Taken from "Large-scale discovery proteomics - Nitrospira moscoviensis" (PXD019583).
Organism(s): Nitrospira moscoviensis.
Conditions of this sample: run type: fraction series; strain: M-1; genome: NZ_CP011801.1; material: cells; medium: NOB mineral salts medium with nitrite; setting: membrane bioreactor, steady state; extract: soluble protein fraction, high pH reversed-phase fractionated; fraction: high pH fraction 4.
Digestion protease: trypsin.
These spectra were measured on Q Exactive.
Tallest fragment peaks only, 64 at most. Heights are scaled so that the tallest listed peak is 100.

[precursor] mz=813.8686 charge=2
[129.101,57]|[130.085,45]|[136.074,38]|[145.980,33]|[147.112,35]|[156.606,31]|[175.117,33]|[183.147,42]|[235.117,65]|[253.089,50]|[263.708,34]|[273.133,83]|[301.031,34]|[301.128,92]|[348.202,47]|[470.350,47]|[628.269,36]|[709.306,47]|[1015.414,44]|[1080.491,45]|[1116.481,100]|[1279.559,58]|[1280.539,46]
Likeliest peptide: LPHYTC(cam)LNC(cam)GTYK, 0.90
Calculated monoisotopic mass: 1625.7330 Da
Precursor error: -6.4 ppm
Intensity explained: 44%
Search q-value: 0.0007
Protein match: Large ribosomal subunit protein bL32 (rpmF, A0A0K2G7Z2)
Residues: 39-51
Protein's organism: Nitrospira moscoviensis
Peak identities: 1116.481 -> y9; 1279.559 -> y10; 129.101 -> y1-H2O; 348.202 -> b3; 130.085 -> y1-NH3; 1015.414 -> y8; 183.147 -> a2; 136.074 -> imm. Y; 628.269 -> y5; 147.112 -> y1